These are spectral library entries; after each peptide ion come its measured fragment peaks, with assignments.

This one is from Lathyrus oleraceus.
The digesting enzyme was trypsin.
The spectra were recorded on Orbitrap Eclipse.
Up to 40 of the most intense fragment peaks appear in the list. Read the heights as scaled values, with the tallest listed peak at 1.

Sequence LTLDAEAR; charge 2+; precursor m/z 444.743
84.044: 0.087 [immonium E-H2O]
84.081: 0.128
86.096: 1.000 [immonium L/I]
114.128: 0.104
120.081: 0.227
125.107: 0.069
129.102: 0.139
130.086: 0.057
136.076: 0.062
142.123: 0.231
147.113: 0.068
152.107: 0.141
158.092: 0.055 [y1-NH3]
169.134: 0.103
175.119: 0.229 [y1]
177.102: 0.220
185.165: 0.062
186.124: 0.057
187.144: 0.557 [a2]
197.128: 0.166 [b2-H2O]
199.181: 0.071
201.124: 0.053
215.139: 0.224 [b2]
229.130: 0.071 [y2-NH3]
246.156: 0.304 [y2]
272.172: 0.073
274.155: 0.090
375.200: 0.059 [y3]
386.214: 0.050
424.257: 0.045
429.206: 0.045 [y4-NH3]
486.765: 0.046
499.298: 0.137
528.284: 0.103
561.263: 0.683 [y5]
587.316: 0.136
674.347: 0.890 [y6]
684.380: 0.246
775.394: 0.416 [y7]
785.379: 0.086
Probability correct: 99%

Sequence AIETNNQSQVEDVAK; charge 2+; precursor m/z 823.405
129.102: 0.095 [y1-H2O]
130.086: 0.065 [y1-NH3]
147.113: 0.130 [y1]
157.133: 0.803 [a2]
185.129: 0.306 [b2]
213.087: 0.081
216.098: 0.092 [internal-TN]
218.150: 0.350 [y2]
314.172: 0.123 [b3]
317.219: 0.160 [y3]
327.131: 0.069
415.219: 0.082 [b4]
424.148: 0.073
432.246: 0.276 [y4]
441.174: 0.057
458.200: 0.054 [internal-TNNQ]
543.280: 0.071 [y5-H2O]
561.288: 0.397 [y5]
569.236: 0.071
626.283: 0.063 [b6-NH3]
643.303: 0.077 [b6]
658.306: 0.083 [y12-NH3(2+)]
660.356: 0.398 [y6]
713.825: 0.058
754.336: 0.077 [b7-NH3]
771.378: 0.133
788.414: 0.231 [y7]
806.379: 0.053
875.446: 1.000 [y8]
985.493: 0.065 [y9-H2O]
986.477: 0.180 [y9-NH3]
1003.503: 0.308 [y9]
1100.517: 0.096 [y10-NH3]
1117.547: 0.472 [y10]
1214.558: 0.087 [b11]
1231.589: 0.372 [y11]
1315.606: 0.070 [y12-NH3]
1332.636: 0.377 [y12]
1444.653: 0.061 [y13-NH3]
1461.681: 0.171 [y13]
Probability correct: 99%